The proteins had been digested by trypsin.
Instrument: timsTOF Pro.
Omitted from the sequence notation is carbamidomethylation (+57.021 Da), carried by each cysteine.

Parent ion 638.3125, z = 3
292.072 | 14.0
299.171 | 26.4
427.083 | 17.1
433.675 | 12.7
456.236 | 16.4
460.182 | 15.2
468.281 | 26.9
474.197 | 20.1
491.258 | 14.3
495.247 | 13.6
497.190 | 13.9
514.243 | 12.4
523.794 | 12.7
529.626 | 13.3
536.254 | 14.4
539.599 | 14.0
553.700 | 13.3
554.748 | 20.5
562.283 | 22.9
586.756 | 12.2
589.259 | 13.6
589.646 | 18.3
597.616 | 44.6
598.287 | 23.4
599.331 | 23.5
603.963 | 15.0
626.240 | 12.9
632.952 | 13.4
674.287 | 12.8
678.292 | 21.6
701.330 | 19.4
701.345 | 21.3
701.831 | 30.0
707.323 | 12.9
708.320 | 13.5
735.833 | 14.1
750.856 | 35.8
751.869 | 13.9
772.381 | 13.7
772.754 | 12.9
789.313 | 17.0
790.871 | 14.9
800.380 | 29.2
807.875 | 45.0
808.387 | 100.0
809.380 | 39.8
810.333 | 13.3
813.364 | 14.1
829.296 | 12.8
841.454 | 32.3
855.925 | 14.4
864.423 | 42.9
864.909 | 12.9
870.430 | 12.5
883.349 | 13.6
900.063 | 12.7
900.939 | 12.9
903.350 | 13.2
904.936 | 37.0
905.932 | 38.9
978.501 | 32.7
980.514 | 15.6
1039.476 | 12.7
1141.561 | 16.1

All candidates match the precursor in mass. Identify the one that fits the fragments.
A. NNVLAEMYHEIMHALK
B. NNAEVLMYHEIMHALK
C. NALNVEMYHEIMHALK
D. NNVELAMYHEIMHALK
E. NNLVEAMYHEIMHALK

Select C (NALNVEMYHEIMHALK). Per candidate, the matched b and y ions number 5 for A, 4 for B, 8 for C, 4 for D and 4 for E.

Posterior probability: 0.99
Peak annotations: y13^2 at 807.875, y14^2 at 864.423, y12^2 at 750.856, y8 at 978.501, y7 at 841.454, y11^2+i at 701.831, y4 at 468.281, b3 at 299.171, y5 at 599.331, y9-18^2 at 562.283, int NVEM at 474.197, y11^2 at 701.330, y9 at 1141.561, y14-17^2 at 855.925, b5-17 at 495.247